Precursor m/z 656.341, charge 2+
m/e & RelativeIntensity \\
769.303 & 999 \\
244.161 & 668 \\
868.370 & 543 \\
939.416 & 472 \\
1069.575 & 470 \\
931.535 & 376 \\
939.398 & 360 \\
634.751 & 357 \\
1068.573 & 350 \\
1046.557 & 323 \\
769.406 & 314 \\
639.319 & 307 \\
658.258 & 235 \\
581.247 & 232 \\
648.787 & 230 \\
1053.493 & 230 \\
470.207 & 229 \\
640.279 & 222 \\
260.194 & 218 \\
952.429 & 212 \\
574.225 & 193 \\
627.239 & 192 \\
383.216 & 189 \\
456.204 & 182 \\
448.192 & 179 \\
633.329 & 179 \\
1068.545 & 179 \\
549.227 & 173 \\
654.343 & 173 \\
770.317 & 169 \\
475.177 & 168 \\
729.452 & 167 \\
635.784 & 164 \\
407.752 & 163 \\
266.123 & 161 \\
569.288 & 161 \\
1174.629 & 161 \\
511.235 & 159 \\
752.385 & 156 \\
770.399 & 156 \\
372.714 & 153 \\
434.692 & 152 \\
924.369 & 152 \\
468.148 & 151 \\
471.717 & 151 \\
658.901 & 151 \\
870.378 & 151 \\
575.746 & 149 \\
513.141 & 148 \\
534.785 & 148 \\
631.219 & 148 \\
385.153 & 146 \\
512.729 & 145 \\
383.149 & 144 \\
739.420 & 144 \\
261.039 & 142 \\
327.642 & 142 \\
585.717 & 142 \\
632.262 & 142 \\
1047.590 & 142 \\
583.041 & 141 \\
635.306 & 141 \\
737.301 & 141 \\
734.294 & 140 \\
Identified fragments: y2 +LK 260.194 | y7 729.452 | y9 +TT 931.535 | y10 +D 1046.557 | y11 +Q 1174.629 | b2 +HQ 266.123 | b6^2+ 327.642 | b7 +D 769.303 | b7^2+ 385.153 | b8 +V 868.370 | b8^2+ 434.692 | b9 +A 939.416 | b9^2+ 470.207
Proposed peptide: HQDTTADVALLK
Certainty: 99%
Chemical formula: C56H94N16O20
Monoisotopic mass: 1310.6830 Da
Cleavages seen: 9 of 11
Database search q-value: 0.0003
Stretches of unproven order: L11-K12

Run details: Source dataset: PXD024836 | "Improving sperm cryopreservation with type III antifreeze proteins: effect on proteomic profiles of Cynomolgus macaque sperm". Sample conditions: organism: Macaca fascicularis; material: sperm. Proteolysis was carried out with trypsin. The instrument in this experiment was timsTOF Pro.